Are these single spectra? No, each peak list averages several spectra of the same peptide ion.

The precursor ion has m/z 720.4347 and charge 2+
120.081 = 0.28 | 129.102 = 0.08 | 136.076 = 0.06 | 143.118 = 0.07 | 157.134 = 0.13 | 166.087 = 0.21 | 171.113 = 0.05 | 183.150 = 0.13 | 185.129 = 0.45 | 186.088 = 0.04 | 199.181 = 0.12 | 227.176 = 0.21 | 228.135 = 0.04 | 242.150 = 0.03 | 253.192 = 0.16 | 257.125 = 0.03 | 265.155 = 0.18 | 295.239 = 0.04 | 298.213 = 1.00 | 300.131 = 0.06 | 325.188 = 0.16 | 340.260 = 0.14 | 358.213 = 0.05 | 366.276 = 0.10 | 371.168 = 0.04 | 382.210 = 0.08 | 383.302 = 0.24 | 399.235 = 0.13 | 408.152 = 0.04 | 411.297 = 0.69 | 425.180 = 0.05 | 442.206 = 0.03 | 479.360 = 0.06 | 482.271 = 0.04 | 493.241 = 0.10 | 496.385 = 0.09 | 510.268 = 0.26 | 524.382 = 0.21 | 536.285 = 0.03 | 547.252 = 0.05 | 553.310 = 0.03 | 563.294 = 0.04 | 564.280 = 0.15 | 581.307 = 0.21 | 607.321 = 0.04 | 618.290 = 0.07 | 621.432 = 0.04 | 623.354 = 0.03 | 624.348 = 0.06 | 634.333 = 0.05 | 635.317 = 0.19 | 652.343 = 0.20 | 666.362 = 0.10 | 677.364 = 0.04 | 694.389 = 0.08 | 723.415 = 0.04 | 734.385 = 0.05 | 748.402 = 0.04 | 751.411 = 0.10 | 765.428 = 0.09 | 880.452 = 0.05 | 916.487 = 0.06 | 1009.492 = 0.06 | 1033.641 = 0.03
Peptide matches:
* IALLLPLNGQAAVF: high, 99%
Chemical formula: C69H114N16O17
Calculated mass: 1438.8548 Da
Bond coverage: 8 of 13
Taxon: Escherichia coli
Residues the ladder does not order: I1-A2, L7-Q10
Peak identities: 120.081 [imm(F)]; 143.118 [int AV-CO]; 157.134 [a2+]; 166.087 [y1+]; 171.113 [int AV]; 185.129 [b2+]; 186.088 [int GQ]; 199.181 [int LL-CO]; 227.176 [int LL]; 228.135 [int LN]; 242.150 [int AAV]; 257.125 [int GQA]; 265.155 [y2+]; 298.213 [b3+]; 300.131 [int NGQ]; 325.188 [int PLN]; 340.260 [int LLL]; 371.168 [int NGQA]; 382.210 [int PLNG]; 383.302 [a4+]; 411.297 [b4+]; 496.385 [a5+]; 510.268 [int PLNGQ]; 524.382 [b5+]; 581.307 [int PLNGQA]; 621.432 [b6+]; 916.487 [y9+]; 1033.641 [b10+]

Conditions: The origin of the sample is Escherichia coli. Fragmentation: HCD.